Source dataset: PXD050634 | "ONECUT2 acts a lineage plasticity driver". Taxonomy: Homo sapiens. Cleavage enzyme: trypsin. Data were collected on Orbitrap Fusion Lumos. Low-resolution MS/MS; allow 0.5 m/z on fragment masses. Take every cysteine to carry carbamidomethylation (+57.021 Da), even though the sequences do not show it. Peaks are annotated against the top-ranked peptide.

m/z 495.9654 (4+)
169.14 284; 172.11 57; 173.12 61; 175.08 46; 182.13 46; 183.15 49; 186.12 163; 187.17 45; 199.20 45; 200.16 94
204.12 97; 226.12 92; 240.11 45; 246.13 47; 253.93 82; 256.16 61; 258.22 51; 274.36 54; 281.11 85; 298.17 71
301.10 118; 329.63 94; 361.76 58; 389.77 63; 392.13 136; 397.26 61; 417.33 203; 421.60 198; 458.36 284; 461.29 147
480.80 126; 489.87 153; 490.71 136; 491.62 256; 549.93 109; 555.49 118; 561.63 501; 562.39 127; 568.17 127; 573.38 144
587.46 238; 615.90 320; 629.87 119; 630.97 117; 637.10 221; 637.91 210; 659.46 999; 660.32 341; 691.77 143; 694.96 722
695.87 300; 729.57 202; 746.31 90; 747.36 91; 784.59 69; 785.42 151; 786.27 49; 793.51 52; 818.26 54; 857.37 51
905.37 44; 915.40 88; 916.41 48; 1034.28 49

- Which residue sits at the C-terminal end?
  Arginine [R].

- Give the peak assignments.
  a2 172.11, y1 175.08, b2-H2O 182.13, b2-NH3 183.15, b2 200.16, b3-H2O 281.11, y5^2+ 329.63, y3 392.13, p-H2O^4+ 491.62, y14^3+ 561.63, y9^2+ 568.17, b11-H2O^2+ 573.38, y10^2+ 637.10, y12^2+ 729.57, y13^2+ 793.51, y6 818.26, y7 905.37, y8 1034.28

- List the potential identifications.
  QAVPQANHTESCHECGR
Posterior probability: 0.99

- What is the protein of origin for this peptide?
  Pleckstrin homology domain-containing family A member 7 (PLEKHA7, Q6IQ23), residues 299 to 315.

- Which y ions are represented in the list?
  y1, y3, y5, y6, y7, y8, y9, y10, y12, y13 and y14.

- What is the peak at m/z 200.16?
  The signal at m/z 200.16 corresponds to b2, namely the first 2 residues (QA), charge 1+.